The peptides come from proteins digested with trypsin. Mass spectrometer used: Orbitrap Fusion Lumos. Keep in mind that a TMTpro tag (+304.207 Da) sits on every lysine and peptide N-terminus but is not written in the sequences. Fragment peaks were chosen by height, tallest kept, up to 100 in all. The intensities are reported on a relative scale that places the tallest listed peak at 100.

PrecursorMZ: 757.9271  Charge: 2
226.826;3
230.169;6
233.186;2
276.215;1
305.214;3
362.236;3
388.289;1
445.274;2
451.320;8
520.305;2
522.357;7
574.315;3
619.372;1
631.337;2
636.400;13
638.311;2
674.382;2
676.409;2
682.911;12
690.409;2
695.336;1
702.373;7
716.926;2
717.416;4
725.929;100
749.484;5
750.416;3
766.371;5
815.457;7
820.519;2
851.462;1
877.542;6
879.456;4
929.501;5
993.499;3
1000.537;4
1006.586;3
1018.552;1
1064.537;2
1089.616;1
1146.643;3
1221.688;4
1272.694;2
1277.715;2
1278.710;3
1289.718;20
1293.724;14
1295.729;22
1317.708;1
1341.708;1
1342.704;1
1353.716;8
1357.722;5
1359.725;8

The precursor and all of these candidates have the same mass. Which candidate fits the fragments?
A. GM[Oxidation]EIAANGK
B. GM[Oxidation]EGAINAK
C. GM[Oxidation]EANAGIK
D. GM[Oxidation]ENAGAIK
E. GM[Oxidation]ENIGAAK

GM[Oxidation]EGAINAK (B).

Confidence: near certain
Ion assignments:
  725.929 precursor-CH4SO^2
  636.400 y3
  451.320 y1
  815.457 b6-CH4SO
  702.373 b5-CH4SO
  522.357 y2
  877.542 y6
  766.371 b5
  929.501 b7-CH4SO
  749.484 y4
  1000.537 b8-CH4SO
  879.456 b6
  362.236 b1
  993.499 b7
  574.315 b3-CH4SO
  1006.586 y7
  305.214 tag ion
  631.337 b4-CH4SO
  820.519 y5
  1064.537 b8
  638.311 b3
  445.274 b2-CH4SO
  1089.616 y8-CH4SO
  695.336 b4
  851.462 a6
  619.372 y3-NH3